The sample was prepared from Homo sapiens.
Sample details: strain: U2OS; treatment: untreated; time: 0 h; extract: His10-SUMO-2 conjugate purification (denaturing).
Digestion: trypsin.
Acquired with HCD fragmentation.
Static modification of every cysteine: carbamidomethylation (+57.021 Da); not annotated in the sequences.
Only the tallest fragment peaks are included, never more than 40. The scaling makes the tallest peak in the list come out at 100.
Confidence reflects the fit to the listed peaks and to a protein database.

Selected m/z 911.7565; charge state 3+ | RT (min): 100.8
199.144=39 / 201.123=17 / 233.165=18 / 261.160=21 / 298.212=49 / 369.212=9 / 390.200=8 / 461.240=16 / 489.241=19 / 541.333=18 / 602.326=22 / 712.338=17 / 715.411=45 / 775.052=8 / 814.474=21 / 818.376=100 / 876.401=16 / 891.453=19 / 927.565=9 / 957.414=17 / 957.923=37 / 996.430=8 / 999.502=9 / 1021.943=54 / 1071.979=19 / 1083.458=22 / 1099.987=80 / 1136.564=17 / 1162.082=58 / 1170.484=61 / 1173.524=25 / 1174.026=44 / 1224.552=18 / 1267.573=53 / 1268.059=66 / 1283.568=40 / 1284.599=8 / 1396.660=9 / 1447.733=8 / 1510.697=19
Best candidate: VVSTFGVEYDPDTMQFHWDRFR via the M+1 peak, good, 90%
Matched intensity: 42%
Bonds covered: 8 of 21
Taxon: Homo sapiens
Measured neutral mass: 2732.248 Da (M+1 peak)
Order taken from the database: S3-T4, G6-V7, Y9-D10, P11-D12, T13-H17, W18-R22
Explained peaks: y12 2+ = 818.376; y17 2+ = 1099.987; y15 2+ = 1021.943; y20 2+ = 1267.573; y18 2+ isotope = 1174.026; b2 = 199.144; y14 2+ isotope = 957.923; y18 2+ = 1173.524; y10 2+ = 712.338; y14 2+ = 957.414; b4-H2O = 369.212; y5 2+ = 390.200